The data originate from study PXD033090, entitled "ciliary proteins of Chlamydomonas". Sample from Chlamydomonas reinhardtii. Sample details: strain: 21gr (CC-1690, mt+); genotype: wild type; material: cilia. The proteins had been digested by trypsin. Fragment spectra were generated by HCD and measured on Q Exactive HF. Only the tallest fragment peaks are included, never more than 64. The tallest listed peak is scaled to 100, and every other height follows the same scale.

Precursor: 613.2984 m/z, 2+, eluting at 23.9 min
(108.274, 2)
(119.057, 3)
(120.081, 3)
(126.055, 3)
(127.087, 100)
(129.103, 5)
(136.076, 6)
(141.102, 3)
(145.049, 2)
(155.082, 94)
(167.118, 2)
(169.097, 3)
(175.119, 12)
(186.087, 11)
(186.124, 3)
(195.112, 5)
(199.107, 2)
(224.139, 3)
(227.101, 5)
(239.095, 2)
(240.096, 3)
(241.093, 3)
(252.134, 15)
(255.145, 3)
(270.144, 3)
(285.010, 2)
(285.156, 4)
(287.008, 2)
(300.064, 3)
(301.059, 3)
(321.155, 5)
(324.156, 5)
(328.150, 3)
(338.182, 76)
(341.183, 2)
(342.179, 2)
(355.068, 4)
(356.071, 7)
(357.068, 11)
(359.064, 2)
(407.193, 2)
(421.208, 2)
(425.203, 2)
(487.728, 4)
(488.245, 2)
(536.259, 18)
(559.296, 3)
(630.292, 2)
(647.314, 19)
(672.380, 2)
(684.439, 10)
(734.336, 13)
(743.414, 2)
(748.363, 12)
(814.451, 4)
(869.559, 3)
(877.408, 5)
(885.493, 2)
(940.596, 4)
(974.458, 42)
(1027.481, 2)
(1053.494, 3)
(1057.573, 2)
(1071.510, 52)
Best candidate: GPPPETPPDYR - 99%
Calculated monoisotopic mass: 1224.5775 Da
Precursor error: +3.9 ppm
Intensity explained: 77%
Bonds covered: 7 of 10
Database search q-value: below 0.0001
Protein match: Radial spike protein 8 (RSP8, Q27YU6)
Taxon: Chlamydomonas reinhardtii
Order taken from the database: G1-P2, P7-D9
Peak annotations: 127.087 a2 | 155.082 b2 | 338.182 y2 | 1071.510 y9 | 974.458 y8 | 647.314 y5 | 536.259 y9(2+) | 252.134 b3 | 175.119 y1 | 748.363 y6 | 136.076 imm Y | 877.408 y7 | 324.156 internal PPE | 195.112 internal PP | 227.101 internal PE | 321.155 y2-17 | 487.728 y8(2+) | 1053.494 y9-18 | 224.139 a3 | 328.150 internal PET | 425.203 internal PPET | 421.208 internal PPPE | 199.107 internal TP | 167.118 internal PP-28 | 630.292 y5-17